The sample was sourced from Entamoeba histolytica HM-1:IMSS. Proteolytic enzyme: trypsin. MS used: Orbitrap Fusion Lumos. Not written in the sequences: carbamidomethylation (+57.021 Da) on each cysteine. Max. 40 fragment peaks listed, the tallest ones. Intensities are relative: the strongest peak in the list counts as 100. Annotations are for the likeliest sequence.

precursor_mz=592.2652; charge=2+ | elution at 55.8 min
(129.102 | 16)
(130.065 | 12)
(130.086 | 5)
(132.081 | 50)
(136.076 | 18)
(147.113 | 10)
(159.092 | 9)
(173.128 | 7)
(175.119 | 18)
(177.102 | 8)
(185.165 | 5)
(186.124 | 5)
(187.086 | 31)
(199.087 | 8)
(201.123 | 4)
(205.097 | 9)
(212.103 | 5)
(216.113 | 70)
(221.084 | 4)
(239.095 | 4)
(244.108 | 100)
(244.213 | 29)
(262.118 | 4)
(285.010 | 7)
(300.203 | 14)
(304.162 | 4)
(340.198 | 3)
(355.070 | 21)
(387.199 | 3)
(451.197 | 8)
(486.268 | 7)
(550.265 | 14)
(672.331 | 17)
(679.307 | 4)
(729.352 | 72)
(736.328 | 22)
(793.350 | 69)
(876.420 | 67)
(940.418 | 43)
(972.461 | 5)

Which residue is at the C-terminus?
Arginine, R.

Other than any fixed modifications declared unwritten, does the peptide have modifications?
Yes, report oxidation on M8.

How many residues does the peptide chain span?
It contains 10 residues.

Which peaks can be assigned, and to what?
175.12 (y(1)); 304.16 (y(2)); 451.20 (y(3)); 550.27 (y(4)); 679.31 (y(5)); 736.33 (y(6)); 793.35 (y(7)); 940.42 (y(8)); 244.11 (b(2)); 387.20 (y(3)-CH4SO); 486.27 (y(4)-CH4SO); 672.33 (y(6)-CH4SO); 729.35 (y(7)-CH4SO); 876.42 (y(8)-CH4SO); 216.11 (a(2)); 177.10 (internal FG-CO); 205.10 (internal FG); 262.12 (internal FGG); 159.09 (imm(W))

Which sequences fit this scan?
GWFGGEVM[Oxidation]ER
Probability correct: 99%
Runners-up: none found